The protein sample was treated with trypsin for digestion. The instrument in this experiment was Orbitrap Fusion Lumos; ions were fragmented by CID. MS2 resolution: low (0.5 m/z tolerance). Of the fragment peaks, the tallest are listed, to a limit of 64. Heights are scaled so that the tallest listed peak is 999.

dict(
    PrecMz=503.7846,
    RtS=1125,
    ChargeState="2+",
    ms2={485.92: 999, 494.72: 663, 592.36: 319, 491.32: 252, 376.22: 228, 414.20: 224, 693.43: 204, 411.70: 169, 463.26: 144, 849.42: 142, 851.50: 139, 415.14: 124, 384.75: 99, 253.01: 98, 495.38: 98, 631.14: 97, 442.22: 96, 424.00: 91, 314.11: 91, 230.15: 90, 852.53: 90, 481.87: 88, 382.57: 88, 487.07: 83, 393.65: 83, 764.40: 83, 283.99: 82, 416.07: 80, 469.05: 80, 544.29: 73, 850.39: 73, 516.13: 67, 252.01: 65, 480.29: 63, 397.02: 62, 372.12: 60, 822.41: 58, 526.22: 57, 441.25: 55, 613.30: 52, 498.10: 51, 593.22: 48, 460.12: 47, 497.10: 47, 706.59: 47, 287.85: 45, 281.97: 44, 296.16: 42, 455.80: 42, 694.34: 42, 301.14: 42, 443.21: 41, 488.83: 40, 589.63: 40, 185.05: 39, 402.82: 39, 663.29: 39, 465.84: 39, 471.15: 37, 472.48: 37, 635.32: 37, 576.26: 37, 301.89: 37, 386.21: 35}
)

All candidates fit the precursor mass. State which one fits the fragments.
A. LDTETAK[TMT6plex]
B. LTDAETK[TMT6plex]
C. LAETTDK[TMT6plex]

C, peptide LAETTDK[TMT6plex].

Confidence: probable, 95%
What each peak is: 185.05: b2, 296.16: b3-H2O, 314.11: b3, 376.22: y1, 411.70: y5^2, 491.32: y2, 494.72: prec-H2O^2, 516.13: b5, 592.36: y3, 593.22: y3 isotope, 613.30: b6-H2O, 631.14: b6, 693.43: y4, 694.34: y4 isotope, 822.41: y5